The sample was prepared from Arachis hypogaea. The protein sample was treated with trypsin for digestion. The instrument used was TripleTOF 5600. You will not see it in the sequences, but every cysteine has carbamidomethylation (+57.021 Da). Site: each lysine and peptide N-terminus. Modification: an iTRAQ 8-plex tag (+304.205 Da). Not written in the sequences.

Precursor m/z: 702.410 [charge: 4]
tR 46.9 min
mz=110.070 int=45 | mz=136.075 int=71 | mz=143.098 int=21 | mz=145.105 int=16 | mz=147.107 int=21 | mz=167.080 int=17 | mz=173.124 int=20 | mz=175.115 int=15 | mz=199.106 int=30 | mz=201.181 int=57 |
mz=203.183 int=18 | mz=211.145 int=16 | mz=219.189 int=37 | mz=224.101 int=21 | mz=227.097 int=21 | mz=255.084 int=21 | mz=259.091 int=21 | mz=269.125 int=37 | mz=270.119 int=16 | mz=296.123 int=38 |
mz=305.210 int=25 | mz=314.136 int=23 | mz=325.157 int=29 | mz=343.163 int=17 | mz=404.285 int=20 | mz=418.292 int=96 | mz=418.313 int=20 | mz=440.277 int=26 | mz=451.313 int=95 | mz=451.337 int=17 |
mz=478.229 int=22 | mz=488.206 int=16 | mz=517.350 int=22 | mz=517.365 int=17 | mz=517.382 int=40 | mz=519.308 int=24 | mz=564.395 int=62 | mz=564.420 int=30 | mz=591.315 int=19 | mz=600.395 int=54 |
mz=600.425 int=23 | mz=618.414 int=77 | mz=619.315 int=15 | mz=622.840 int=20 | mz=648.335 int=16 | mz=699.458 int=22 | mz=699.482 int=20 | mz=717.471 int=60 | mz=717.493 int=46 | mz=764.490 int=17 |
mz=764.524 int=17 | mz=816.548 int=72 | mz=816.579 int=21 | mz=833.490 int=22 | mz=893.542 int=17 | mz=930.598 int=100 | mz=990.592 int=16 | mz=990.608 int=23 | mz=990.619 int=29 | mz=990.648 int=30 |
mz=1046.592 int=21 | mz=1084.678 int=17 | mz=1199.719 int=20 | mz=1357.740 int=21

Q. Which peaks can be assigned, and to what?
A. 136.075 immonium Y, 269.125 int(NPG), 296.123 int(PES-H2O), 314.136 int(PES), 343.163 int(PSGT), 418.292 b1, 451.313 y1, 517.365 b2, 564.395 y2, 600.395 b3-H2O, 618.414 b3, 699.482 b4-H2O, 717.471 b4, 764.524 y4, 816.548 b5, 930.598 b6, 990.619 y6, 1084.678 b8

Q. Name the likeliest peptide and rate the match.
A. {"LVTVVNPGNPSGTYIPESLLK": 0.99}

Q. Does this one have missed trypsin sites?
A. No missed cleavages.